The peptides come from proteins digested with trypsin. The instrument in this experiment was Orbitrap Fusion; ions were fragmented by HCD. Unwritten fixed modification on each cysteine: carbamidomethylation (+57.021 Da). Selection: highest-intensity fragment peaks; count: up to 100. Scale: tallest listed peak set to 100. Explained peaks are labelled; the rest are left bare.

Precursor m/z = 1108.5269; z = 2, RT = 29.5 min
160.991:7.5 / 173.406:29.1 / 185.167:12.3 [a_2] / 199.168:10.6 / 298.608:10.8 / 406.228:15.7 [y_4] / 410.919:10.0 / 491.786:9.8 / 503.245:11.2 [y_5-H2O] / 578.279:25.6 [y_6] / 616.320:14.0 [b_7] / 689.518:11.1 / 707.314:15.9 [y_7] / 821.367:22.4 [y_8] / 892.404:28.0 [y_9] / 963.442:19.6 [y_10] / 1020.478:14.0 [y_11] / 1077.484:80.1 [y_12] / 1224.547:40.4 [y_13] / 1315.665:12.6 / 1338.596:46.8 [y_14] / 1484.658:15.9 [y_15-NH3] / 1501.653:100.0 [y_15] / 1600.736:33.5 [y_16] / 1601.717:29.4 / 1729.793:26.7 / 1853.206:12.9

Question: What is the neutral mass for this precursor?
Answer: It comes to 2215.039 Da, via (m/z − 1.00728) × 2.

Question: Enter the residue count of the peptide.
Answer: Its length is 23 residues.

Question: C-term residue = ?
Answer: It is lysine (K).

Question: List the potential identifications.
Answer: LVSSTGAVYNFGGAANEGDTASK (high)

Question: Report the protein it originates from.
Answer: SCP domain-containing protein (FEAC_26540, A0A0D8FR53), residues 273 to 295.